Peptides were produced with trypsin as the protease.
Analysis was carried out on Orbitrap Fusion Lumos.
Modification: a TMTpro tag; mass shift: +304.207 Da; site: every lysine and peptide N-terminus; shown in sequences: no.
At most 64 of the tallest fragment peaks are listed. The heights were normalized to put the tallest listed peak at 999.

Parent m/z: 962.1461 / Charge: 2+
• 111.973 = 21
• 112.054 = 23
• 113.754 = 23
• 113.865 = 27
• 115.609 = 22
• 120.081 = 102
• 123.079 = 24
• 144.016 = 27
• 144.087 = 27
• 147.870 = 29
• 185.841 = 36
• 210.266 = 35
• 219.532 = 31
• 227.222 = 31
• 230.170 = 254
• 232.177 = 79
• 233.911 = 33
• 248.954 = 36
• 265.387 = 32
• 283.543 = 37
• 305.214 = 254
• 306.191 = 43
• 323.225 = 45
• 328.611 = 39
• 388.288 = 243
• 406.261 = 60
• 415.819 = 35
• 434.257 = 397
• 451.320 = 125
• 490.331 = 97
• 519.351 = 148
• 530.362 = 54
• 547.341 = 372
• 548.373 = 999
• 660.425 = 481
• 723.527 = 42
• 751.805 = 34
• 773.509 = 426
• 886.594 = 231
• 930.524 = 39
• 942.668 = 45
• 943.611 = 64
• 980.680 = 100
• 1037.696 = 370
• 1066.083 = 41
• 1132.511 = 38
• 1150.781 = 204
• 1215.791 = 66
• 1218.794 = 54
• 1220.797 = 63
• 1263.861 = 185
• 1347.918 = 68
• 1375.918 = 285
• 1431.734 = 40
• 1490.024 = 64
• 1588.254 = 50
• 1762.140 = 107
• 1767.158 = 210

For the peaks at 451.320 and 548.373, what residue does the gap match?
The spacing of 97.053 matches proline (P), whose residue mass is 97.053.

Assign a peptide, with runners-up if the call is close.
ELILLGKPK
Certainty: 99%
Alternative assignments: none

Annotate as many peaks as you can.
{"548.373": "y2", "660.425": "b3", "773.509": "b4", "434.257": "b1", "547.341": "b2", "1037.696": "y4", "1375.918": "b7", "305.214": "tag ion", "886.594": "b5", "1150.781": "y5", "1263.861": "y6", "519.351": "y4++", "451.320": "y1", "980.680": "y3", "490.331": "GK internal", "1347.918": "a7", "943.611": "b6", "1490.024": "y8", "406.261": "a1", "530.362": "y2-H2O"}